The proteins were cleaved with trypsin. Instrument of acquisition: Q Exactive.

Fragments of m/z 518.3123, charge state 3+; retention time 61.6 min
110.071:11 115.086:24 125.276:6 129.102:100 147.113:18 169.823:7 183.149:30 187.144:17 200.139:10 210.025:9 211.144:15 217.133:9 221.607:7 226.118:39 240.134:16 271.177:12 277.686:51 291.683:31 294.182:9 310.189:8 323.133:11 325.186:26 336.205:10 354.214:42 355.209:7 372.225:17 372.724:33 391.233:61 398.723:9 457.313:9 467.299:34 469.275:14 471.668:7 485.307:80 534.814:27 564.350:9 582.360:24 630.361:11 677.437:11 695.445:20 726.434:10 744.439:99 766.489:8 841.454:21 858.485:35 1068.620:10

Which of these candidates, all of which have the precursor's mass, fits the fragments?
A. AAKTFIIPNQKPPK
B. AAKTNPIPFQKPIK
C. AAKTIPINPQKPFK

Selected: C, AAKTIPINPQKPFK.

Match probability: 99%
Fragment matches:
a2 115.086
y1-18 129.102
y1 147.113
internal-IP-28 183.149
internal-AK 200.139
internal-IP 211.144
internal-PQ 226.118
b3 271.177
b6^2 291.683
y2 294.182
internal-PIN 325.186
b4-18 354.214
b4 372.225
y6^2 372.724
y3 391.233
a5 457.313
b5-18 467.299
b5 485.307
y9^2 534.814
b6-18 564.350
b6 582.360
y5-17 630.361
b7-18 677.437
b7 695.445
y6 744.439
y7-17 841.454
y7 858.485
y9 1068.620